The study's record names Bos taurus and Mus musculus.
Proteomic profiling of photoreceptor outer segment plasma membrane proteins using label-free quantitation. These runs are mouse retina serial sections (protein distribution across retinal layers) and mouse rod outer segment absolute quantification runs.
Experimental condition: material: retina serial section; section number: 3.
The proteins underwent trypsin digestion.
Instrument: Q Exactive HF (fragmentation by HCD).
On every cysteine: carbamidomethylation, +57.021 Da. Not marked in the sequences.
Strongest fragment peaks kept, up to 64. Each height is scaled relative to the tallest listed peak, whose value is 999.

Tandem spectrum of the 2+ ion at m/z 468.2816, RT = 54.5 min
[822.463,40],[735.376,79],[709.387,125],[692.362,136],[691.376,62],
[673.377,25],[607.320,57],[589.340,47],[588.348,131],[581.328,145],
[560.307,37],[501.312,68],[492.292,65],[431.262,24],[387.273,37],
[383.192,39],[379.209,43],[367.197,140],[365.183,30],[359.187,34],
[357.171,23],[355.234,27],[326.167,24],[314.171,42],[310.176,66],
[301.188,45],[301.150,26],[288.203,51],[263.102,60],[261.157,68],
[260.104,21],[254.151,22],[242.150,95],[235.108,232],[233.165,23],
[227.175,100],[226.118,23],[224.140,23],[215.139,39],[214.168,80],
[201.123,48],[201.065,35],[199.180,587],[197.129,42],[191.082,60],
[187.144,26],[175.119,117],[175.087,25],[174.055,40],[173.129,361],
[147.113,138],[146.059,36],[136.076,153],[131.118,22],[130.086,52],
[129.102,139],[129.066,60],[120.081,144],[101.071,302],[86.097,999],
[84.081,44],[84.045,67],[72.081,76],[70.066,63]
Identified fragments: {"147.11": "y1", "310.18": "y2", "367.20": "y3", "581.33": "y5", "709.39": "y6", "822.46": "y7", "227.18": "b2", "355.23": "b3", "129.10": "y1-H2O", "130.09": "y1-NH3", "691.38": "y6-H2O", "692.36": "y6-NH3", "199.18": "a2", "187.14": "internal-IT-CO", "197.13": "internal-IT-H2O", "215.14": "internal-IT", "242.15": "internal-LQ", "84.05": "immonium Q-NH3", "84.08": "immonium K-NH3", "86.10": "immonium L/I", "101.07": "immonium Q", "136.08": "immonium Y"}
Rank 1: LLQITGYK
Assignment confidence: firm, 99%
Precursor error: -0.1 ppm
Precursor neutral mass: 934.549 Da
Specificity: one end was not made by the enzyme
Stretches of unproven order: I4-T5